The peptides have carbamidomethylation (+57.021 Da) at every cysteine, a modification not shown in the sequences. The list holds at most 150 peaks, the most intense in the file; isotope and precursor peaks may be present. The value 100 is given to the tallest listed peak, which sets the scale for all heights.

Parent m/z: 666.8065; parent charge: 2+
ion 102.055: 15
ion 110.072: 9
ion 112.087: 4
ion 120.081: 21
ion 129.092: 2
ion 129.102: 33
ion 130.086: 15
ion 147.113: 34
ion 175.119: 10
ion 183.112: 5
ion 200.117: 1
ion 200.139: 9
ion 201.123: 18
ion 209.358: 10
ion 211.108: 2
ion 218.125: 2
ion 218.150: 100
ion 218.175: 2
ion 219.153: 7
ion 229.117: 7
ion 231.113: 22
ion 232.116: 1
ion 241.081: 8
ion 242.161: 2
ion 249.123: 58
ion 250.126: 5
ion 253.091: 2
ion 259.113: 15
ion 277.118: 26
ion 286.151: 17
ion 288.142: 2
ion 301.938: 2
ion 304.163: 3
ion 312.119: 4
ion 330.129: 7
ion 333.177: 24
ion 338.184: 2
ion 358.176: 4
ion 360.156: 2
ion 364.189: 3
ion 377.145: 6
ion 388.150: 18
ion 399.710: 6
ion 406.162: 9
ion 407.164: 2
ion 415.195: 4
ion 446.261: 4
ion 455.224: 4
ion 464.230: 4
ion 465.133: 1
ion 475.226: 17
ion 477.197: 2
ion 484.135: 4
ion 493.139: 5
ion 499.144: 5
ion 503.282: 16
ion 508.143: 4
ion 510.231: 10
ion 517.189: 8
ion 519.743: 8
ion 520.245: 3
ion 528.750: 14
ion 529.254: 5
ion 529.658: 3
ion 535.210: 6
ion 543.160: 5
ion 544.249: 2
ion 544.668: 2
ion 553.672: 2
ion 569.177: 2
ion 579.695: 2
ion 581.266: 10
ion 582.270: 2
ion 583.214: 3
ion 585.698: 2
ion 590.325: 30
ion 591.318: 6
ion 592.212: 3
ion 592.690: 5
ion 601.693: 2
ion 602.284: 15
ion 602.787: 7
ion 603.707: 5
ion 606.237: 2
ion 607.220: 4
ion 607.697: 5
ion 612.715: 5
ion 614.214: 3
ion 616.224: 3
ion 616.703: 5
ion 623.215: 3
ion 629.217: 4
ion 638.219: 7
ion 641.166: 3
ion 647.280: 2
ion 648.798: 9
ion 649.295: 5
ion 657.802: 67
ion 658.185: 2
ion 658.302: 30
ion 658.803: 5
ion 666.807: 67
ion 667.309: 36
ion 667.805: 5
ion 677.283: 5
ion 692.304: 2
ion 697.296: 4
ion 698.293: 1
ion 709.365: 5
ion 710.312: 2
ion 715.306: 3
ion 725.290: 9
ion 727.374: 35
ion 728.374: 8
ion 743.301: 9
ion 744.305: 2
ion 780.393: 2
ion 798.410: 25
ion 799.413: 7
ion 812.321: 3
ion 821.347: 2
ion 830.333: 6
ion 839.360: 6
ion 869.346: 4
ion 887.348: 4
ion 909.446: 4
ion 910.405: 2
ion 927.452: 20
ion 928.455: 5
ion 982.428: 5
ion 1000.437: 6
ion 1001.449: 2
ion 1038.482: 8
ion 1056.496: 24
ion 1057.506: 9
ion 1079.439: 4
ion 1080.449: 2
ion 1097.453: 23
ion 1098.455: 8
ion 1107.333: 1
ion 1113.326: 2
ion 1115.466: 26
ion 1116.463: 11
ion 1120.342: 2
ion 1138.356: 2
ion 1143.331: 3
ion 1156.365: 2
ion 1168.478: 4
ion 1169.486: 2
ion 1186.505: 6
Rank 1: EFEEAHSGIN(+0.98)AK
Confidence: 0.99
PTMs: deamidation on N10; Error: -0.7 ppm; Matched intensity: 73%; Neutral mass: 1331.598 Da
Peak annotations: a1+ at 102.06, immonium H at 110.07, immonium F at 120.08, y1-H2O+ at 129.10, y1-NH3+ at 130.09, y1+ at 147.11, y2-H2O+ at 200.14, y2-NH3+ at 201.12, y2+ at 218.15, y2+ isotope at 219.15, IN(+0.98) internal at 229.12, a2+ at 249.12, a2+ isotope at 250.13, b2+ at 277.12, EEA-H2O internal at 312.12, EEA internal at 330.13, y3+ at 333.18, y7++ at 364.19, b3-H2O+ at 388.15, y8++ at 399.71, b3+ at 406.16, b3+ isotope at 407.16, y4+ at 446.26, y9-H2O++ at 455.22, y9++ at 464.23, FEEA internal at 477.20, y5+ at 503.28, b4-H2O+ at 517.19, y10-H2O++ at 519.74, y10-H2O++ isotope at 520.25, y10++ at 528.75, y10++ isotope at 529.25, y11++ at 602.28, y11++ isotope at 602.79, b5+ at 606.24, precursor-H2O++ at 657.80, precursor-H2O++ isotope at 658.30, precursor-H2O++ 2nd isotope at 658.80, precursor++ at 666.81, precursor++ isotope at 667.31, precursor++ 2nd isotope at 667.81, y7-H2O+ at 709.37, a6+ at 715.31, b6-H2O+ at 725.29, y7+ at 727.37, y7+ isotope at 728.37, b6+ at 743.30, b6+ isotope at 744.31, y8-H2O+ at 780.39, y8+ at 798.41, y8+ isotope at 799.41, b7-H2O+ at 812.32, b7+ at 830.33, b8-H2O+ at 869.35, b8+ at 887.35, y9-H2O+ at 909.45, y9+ at 927.45, y9+ isotope at 928.46, b9-H2O+ at 982.43, b9+ at 1000.44, b9+ isotope at 1001.45, y10-H2O+ at 1038.48, y10+ at 1056.50, y10+ isotope at 1057.51, b10-H2O+ at 1097.45, b10-H2O+ isotope at 1098.46, b10+ at 1115.47, b10+ isotope at 1116.46, b11+ at 1186.51

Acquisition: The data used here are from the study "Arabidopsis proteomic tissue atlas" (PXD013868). The analysed material came from Arabidopsis thaliana. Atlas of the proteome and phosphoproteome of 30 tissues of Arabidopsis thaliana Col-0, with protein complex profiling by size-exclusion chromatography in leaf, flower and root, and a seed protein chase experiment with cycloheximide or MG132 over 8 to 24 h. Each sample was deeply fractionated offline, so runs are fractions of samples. The sample: strain: Columbia-0; genotype: wild type. Peptides were generated by digestion with trypsin. The instrument was Q Exactive HF, and the fragmentation method was HCD.